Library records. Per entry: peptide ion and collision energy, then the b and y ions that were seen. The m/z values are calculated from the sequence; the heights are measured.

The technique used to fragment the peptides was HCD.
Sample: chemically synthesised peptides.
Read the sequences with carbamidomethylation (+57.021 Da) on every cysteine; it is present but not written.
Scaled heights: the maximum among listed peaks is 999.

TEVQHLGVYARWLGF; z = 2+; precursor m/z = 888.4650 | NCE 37
(1545.833;15) (y13)
(1446.764;59) (y12)
(1318.705;275) (y11)
(1254.659;7) (b11)
(1181.647;551) (y10)
(1098.558;7) (b10)
(1068.562;999) (y9)
(1027.521;8) (b9)
(1011.541;98) (y8)
(912.473;233) (y7)
(864.457;35) (b8)
(765.389;67) (b7)
(749.409;108) (y6)
(720.873;8) (b12++)
(708.367;70) (b6)
(678.372;51) (y5)
(659.856;52) (y11++)
(627.833;39) (b11++)
(595.283;195) (b5)
(522.271;13) (y4)
(458.225;75) (b4)
(330.166;172) (b3)
(231.098;695) (b2)
(223.108;23) (y2)
(166.086;15) (y1)

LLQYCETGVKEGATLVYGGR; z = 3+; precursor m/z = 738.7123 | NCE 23
(1064.508;57) (b9)
(1051.023;82) (y19++)
(1022.527;28) (y10)
(994.481;999) (y18++)
(930.451;859) (y17++)
(908.418;26) (b7)
(893.484;79) (y9)
(848.920;357) (y16++)
(832.422;97) (b15++)
(775.880;66) (b14++)
(768.904;103) (y15++)
(765.425;116) (y7)
(725.356;59) (b13++)
(704.383;117) (y14++)
(664.378;100) (y6)
(661.326;25) (b11++)
(653.859;30) (y13++)
(625.349;18) (y12++)
(575.814;127) (y11++)
(551.294;236) (y5)
(518.297;22) (b4)
(452.225;188) (y4)
(383.216;16) (y7++)
(355.234;213) (b3)
(289.162;70) (y3)
(227.175;328) (b2)
(175.119;21) (y1)

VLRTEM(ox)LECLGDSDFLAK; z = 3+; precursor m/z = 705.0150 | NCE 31
(1148.544;196) (b9)
(1125.525;233) (y10)
(988.513;386) (b8)
(965.494;283) (y9)
(859.471;261) (b7)
(852.410;999) (y8)
(795.388;136) (y7)
(746.387;307) (b6)
(680.361;168) (y6)
(599.351;98) (b5)
(574.776;51) (b9++)
(494.760;127) (b8++)
(478.302;77) (y4)
(430.239;149) (b7++)
(373.697;237) (b6++)
(331.234;57) (y3)
(218.150;73) (y2)
(213.160;68) (b2)
(147.113;250) (y1)

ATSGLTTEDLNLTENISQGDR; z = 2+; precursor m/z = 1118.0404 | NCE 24
(1805.851;162) (y16)
(1760.855;66) (b17)
(1704.803;227) (y15)
(1673.823;91) (b16)
(1603.756;198) (y14)
(1474.713;373) (y13)
(1359.686;221) (y12)
(1317.653;58) (b13)
(1246.602;445) (y11)
(1216.606;248) (b12)
(1132.559;325) (y10)
(1103.521;112) (b11)
(1031.998;321) (y19++)
(1019.475;786) (y9)
(989.479;218) (b10)
(918.428;396) (y8)
(876.395;221) (b9)
(789.385;359) (y7)
(761.368;76) (b8)
(675.342;142) (y6)
(632.325;48) (b7)
(562.258;800) (y5)
(531.277;106) (b6)
(475.226;999) (y4)
(430.230;165) (b5)
(347.167;271) (y3)
(317.146;54) (b4)
(175.119;270) (y1)

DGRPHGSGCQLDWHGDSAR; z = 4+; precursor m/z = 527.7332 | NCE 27
(773.329;223) (y14++)
(764.343;77) (b8)
(744.818;141) (y13++)
(707.322;75) (b7)
(701.302;106) (y12++)
(672.791;75) (y11++)
(642.295;237) (y6)
(640.775;999) (b12++)
(620.290;105) (b6)
(592.776;106) (y10++)
(583.262;172) (b11++)
(563.268;114) (b5)
(528.747;135) (y9++)
(526.720;260) (b10++)
(505.237;577) (y5)
(462.691;106) (b9++)
(448.215;69) (y4)
(414.691;808) (y7++)
(354.165;89) (b7++)
(321.651;187) (y6++)
(310.649;129) (b6++)
(282.138;116) (b5++)
(175.119;98) (y1)

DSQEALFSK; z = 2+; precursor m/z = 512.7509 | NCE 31
(822.436;353) (y7)
(694.377;999) (y6)
(644.289;32) (b6)
(565.334;691) (y5)
(531.205;77) (b5)
(494.297;292) (y4)
(460.167;73) (b4)
(455.237;62) (y8++)
(411.721;116) (y7++)
(381.213;656) (y3)
(331.125;81) (b3)
(234.145;518) (y2)
(203.066;314) (b2)
(147.113;354) (y1)

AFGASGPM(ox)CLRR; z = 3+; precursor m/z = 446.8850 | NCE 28
(634.305;75) (y11++)
(560.771;999) (y10++)
(532.260;81) (y9++)
(496.742;136) (y8++)
(453.226;36) (y7++)
(424.715;17) (y6++)
(276.134;55) (b3)
(219.113;99) (b2)
(175.119;29) (y1)

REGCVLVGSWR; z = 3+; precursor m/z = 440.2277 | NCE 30
(717.404;200) (y6)
(715.356;419) (b6)
(604.320;900) (y5)
(602.271;895) (b5)
(505.252;999) (y4)
(503.203;568) (b4)
(448.230;86) (y3)
(361.198;53) (y2)
(358.181;4) (b6++)
(343.172;31) (b3)
(302.664;27) (y5++)
(301.639;31) (b5++)
(286.151;7) (b2)
(252.105;45) (b4++)
(224.619;5) (y3++)
(175.119;118) (y1)

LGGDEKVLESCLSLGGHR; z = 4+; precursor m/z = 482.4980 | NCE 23
(1188.557;20) (b11)
(1028.526;16) (b10)
(986.484;11) (y9)
(941.494;18) (b9)
(899.452;9) (y8)
(812.451;14) (b8)
(739.421;53) (y7)
(728.390;10) (y13++)
(699.367;60) (b7)
(694.840;55) (b13++)
(664.343;46) (y12++)
(651.324;32) (b12++)
(626.337;267) (y6)
(614.809;75) (y11++)
(605.300;999) (y17+++)
(600.299;53) (b6)
(594.782;75) (b11++)
(586.293;322) (y16+++)
(567.286;17) (y15+++)
(558.267;78) (y10++)
(539.305;199) (y5)
(528.944;83) (y14+++)
(514.767;25) (b10++)
(493.745;76) (y9++)
(485.929;8) (y13+++)
(471.251;30) (b9++)
(450.229;23) (y8++)
(426.221;511) (y4)
(410.208;14) (y11+++)
(406.729;8) (b8++)
(370.214;36) (y7++)
(369.199;63) (y3)
(350.187;11) (b7++)
(343.161;38) (b4)
(329.499;12) (y9+++)
(313.672;65) (y6++)
(312.178;9) (y2)
(300.653;3) (b6++)
(270.156;64) (y5++)
(228.134;12) (b3)
(213.614;48) (y4++)
(175.119;24) (y1)
(171.113;89) (b2)

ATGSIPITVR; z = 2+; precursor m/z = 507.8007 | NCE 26
(943.557;7) (y9)
(842.509;332) (y8)
(785.488;47) (y7)
(698.456;76) (y6)
(585.372;999) (y5)
(488.319;12) (y4)
(472.282;21) (y9++)
(430.230;74) (b5)
(421.758;3) (y8++)
(375.235;17) (y3)
(349.732;10) (y6++)
(317.146;87) (b4)
(293.190;74) (y5++)
(274.187;4) (y2)
(230.114;5) (b3)
(175.119;10) (y1)
(173.092;133) (b2)